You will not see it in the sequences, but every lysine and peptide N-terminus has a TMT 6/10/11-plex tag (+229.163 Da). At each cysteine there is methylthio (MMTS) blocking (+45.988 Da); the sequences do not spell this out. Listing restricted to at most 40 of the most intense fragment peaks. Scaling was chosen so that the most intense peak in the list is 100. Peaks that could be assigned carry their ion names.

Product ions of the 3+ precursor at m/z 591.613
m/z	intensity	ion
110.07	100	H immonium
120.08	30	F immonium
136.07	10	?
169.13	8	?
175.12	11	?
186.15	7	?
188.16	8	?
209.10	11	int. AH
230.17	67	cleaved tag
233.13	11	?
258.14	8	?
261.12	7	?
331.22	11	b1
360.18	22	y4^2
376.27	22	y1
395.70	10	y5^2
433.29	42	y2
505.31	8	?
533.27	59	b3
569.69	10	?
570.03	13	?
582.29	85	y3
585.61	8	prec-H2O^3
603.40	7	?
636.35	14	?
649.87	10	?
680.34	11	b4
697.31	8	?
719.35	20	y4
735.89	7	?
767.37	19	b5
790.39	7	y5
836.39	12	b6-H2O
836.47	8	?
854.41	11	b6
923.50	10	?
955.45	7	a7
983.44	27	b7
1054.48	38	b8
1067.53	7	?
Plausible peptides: {"TSDFSSEAHCGK": "99%"}
Modified residues: only the fixed ones | Elemental formula: C68[13C]8H119N17[15N]2O25S2 | Explained intensity: 78% | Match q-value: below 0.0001 | Order taken from the database: S2-D3

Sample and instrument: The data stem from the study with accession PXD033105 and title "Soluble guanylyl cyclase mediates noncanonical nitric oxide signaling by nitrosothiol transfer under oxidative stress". Species in the dataset: Mus musculus and Rattus norvegicus. The enzyme used for digestion was trypsin. Data acquired on Q Exactive HF.